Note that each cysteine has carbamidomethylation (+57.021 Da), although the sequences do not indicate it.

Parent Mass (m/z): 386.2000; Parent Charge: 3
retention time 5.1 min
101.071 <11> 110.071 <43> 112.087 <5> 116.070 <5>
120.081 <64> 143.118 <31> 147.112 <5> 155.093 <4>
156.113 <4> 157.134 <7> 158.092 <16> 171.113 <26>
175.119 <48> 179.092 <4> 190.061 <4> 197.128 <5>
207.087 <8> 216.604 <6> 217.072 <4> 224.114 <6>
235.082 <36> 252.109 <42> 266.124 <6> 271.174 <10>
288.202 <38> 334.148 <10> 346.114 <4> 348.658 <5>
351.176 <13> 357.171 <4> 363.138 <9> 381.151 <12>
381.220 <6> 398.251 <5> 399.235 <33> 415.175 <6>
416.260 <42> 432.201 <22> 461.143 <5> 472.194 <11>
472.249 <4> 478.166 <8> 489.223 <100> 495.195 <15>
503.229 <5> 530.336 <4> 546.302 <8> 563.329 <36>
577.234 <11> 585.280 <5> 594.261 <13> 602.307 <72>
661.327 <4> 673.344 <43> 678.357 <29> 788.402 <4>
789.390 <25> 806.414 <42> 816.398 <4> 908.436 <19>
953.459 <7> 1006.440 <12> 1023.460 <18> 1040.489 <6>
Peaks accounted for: 175.119 is y1 +R; 288.202 is y2 +L; 416.260 is y3 +Q; 563.329 is y4 +F; 678.357 is y5 +D; 806.414 is y6 +Q; 351.176 is b3 +VNH; 594.261 is b5 +QD; 158.092 is y1-17; 271.174 is y2-17; 398.251 is y3-18; 399.235 is y3-17; 546.302 is y4-17; 661.327 is y5-17; 788.402 is y6-18; 789.390 is y6-17; 1040.489 is y8-17; 334.148 is b3-17; 577.234 is b5-17; 224.114 is int(NH-28); 252.109 is int(NH); 266.124 is int(HQ); 381.151 is int(HQD); 495.195 is int(NHQD); 101.071 is Imm-Q; 110.071 is Imm-H; 112.087 is Imm-R-17; 120.081 is Imm-F
Peptide call: VNHQDFQLR
Est. probability: 0.99
Modified residues: none | Calculated monoisotopic mass: 1155.5785 Da | Mass error: -0.3 ppm | Intensity explained: 53% | Cleavages seen: 6 of 8 | Observed mass: 1155.578 Da | Stretches of unproven order: V1-H3

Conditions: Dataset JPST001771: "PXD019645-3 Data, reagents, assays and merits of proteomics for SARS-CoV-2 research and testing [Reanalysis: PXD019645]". Conditions of this sample: material: cells. The protease here was trypsin. Data were collected on Orbitrap Fusion Lumos.